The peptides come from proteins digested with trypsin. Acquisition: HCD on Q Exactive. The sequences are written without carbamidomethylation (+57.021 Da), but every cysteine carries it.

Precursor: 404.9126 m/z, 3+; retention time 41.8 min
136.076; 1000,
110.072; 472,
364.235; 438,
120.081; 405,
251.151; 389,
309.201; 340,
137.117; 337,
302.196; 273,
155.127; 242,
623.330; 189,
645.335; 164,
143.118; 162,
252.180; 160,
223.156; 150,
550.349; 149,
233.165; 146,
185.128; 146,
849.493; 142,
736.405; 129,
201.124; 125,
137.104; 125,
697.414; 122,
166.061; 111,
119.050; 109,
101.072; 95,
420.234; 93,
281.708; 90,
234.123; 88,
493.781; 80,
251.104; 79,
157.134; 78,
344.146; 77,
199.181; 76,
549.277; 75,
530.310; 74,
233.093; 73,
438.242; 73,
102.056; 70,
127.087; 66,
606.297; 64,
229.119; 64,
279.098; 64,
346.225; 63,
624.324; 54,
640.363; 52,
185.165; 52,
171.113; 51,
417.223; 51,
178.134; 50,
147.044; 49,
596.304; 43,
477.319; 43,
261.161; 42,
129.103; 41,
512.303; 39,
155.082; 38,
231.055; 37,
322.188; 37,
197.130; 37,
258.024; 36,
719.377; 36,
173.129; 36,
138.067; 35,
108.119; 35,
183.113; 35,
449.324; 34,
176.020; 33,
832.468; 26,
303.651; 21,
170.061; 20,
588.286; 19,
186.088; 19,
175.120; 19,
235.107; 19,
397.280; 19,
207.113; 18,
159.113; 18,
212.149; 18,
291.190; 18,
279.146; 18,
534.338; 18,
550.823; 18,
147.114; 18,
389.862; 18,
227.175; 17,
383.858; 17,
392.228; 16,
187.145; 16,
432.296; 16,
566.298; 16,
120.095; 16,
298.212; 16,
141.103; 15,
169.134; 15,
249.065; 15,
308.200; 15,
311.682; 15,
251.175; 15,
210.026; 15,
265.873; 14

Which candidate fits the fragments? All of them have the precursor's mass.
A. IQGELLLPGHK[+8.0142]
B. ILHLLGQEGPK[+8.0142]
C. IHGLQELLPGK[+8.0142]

ILHLLGQEGPK[+8.0142], candidate B. Matched fragment ions of the b and y series: 1 for A, 12 for B and 4 for C.

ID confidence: very high, 99%
Explained peaks: {"110.072": "H immonium", "364.235": "b3", "309.201": "y3", "137.117": "y1-H2O", "155.127": "y1", "623.330": "y6", "252.180": "y2", "849.493": "y8", "736.405": "y7", "101.072": "Q immonium", "420.234": "y4-H2O", "493.781": "y9 2+", "199.181": "a2", "549.277": "y5-NH3", "438.242": "y4", "102.056": "E immonium", "606.297": "y6-NH3", "346.225": "b3-H2O", "477.319": "b4", "719.377": "y7-NH3", "449.324": "a4", "832.468": "y8-NH3", "303.651": "y6-NH3 2+", "291.190": "y3-H2O", "227.175": "b2", "566.298": "y5"}